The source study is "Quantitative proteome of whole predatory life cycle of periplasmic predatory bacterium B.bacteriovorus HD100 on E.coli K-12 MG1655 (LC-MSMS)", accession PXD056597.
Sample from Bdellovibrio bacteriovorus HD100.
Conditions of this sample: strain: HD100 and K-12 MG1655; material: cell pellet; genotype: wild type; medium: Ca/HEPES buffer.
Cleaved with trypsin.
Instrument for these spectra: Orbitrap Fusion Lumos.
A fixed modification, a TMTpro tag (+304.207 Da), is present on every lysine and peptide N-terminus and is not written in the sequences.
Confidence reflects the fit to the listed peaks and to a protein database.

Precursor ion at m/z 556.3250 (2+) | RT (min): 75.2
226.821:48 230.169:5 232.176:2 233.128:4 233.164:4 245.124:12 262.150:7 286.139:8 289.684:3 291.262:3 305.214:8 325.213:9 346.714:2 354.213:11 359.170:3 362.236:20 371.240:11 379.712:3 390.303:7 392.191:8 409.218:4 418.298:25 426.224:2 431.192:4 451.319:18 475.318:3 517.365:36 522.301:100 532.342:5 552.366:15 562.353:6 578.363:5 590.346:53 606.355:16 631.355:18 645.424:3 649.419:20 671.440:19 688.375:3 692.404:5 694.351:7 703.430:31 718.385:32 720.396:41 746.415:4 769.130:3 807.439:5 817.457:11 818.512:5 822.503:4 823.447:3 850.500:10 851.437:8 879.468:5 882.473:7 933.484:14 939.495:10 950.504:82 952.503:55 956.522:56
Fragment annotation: 245.124 (y2-NH3), 262.150 (y2), 286.139 (internal GDL), 305.214 (cleaved tag), 390.303 (a1), 392.191 (y3-NH3), 409.218 (y3), 418.298 (b1), 475.318 (b2), 522.301 (y4), 562.353 (a3), 590.346 (b3), 694.351 (y6), 703.430 (b4), 822.503 (a5), 850.500 (b5)
Match: LGDLFSR, probable
Modifications: only the fixed ones | Theoretical neutral mass: 1110.6358 Da | Precursor error: -0.3 ppm | Share of listed intensity explained: 31% | Cleavages seen: 5 of 6 | Protein: ATP-dependent DNA helicase RecG (recG, Q6MKR1) | Residues: 25-31 | Organism: Bdellovibrio bacteriovorus | Neutral mass: 1110.635 Da
Likely interfering peptide: GPFNMVSPYPVR (3+, m/z 556.63): 371.240 (y3), 606.355 (b3), 631.355 (y5), 718.385 (y6), 720.396 (b4), 817.457 (y7), 851.437 (b5), 950.504 (b6)